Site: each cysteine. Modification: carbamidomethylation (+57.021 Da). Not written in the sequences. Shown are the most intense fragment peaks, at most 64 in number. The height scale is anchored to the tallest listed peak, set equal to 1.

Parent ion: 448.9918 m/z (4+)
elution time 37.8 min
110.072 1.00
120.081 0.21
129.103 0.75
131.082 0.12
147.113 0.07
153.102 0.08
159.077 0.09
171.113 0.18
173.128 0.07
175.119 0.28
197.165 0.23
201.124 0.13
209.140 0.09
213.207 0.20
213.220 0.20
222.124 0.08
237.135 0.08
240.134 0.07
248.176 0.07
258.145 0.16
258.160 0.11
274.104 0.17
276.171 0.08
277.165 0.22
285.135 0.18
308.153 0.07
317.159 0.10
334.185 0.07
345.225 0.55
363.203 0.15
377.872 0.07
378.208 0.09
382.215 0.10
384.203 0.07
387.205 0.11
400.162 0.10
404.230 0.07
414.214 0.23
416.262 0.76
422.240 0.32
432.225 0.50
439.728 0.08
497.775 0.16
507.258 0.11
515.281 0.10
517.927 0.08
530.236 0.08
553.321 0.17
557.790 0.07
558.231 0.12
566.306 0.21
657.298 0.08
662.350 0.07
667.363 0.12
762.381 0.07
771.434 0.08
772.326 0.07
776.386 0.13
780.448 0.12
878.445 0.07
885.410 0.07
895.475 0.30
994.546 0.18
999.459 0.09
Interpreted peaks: 175.119 -> y_1 +R; 345.225 -> y_3 +AV; 416.262 -> y_4 +A; 553.321 -> y_5 +H; 277.165 -> y_5(2+); 667.363 -> y_6 +N; 334.185 -> y_6(2+); 780.448 -> y_7 +L; 895.475 -> y_8 +D; 994.546 -> y_9 +V; 497.775 -> y_9(2+); 566.306 -> y_10(2+) +H; 377.872 -> y_10(3+); 776.386 -> y_14(2+); 517.927 -> y_14(3+); 515.281 -> b_5; 258.145 -> b_5(2+); 662.350 -> b_6 +F; 507.258 -> b_9(2+) +HVD; 414.214 -> b_11(3+) +LN; 382.215 -> y_7-NH3(2+); 878.445 -> y_8-NH3; 439.728 -> y_8-NH3(2+); 557.790 -> y_10-NH3(2+); 131.082 -> internal SA-CO; 159.077 -> internal SA; 171.113 -> internal AV; 173.128 -> internal IS-CO; 201.124 -> internal IS; 209.140 -> internal HV-CO; 237.135 -> internal HV; 274.104 -> internal SAD; 285.135 -> internal FH; 384.203 -> internal FHV; 400.162 -> internal DFH; 110.072 -> imm. H; 120.081 -> imm. F; 378.208 -> y_10(3+) 13C
Candidate peptides:
1. KISADFHVDLNHAAVR [99%]
Mods: none; Monoisotopic mass: 1791.9380 Da; Explained intensity: 64%; Protein: Dedicator of cytokinesis protein 10 (DOCK10, Q96BY6); Residues: 437-452; Protein's organism: Homo sapiens; Measured neutral mass: 1791.938 Da

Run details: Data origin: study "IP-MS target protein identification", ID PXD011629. Conditions of this sample: material: SDS-PAGE gel band of immunoprecipitate; treatment: immunoprecipitation with monoclonal antibody; extract: antibody pull-down, in-gel digest. Proteins were cut into peptides with trypsin. Acquired with HCD fragmentation.